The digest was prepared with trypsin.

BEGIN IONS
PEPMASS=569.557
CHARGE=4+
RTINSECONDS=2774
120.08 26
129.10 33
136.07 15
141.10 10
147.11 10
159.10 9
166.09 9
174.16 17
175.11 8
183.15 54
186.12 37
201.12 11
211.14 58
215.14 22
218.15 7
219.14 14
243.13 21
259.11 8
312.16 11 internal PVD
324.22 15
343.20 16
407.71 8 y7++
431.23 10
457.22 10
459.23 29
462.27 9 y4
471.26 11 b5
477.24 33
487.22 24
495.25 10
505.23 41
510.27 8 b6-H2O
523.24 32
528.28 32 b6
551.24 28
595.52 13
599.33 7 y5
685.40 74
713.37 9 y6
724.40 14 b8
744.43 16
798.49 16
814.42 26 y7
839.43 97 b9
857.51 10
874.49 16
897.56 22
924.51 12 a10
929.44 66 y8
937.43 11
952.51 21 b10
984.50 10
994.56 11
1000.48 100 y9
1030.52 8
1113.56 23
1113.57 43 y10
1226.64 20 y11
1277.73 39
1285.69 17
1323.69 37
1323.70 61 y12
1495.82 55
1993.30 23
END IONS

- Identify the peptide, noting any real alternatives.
  KDGGLGPVDIPLIADTNHSLSR
Confidence in the match: 99%

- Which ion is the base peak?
  The annotation at m/z 1000.48 is y9, which stands for the last 9 residues (ADTNHSLSR), charge 1+.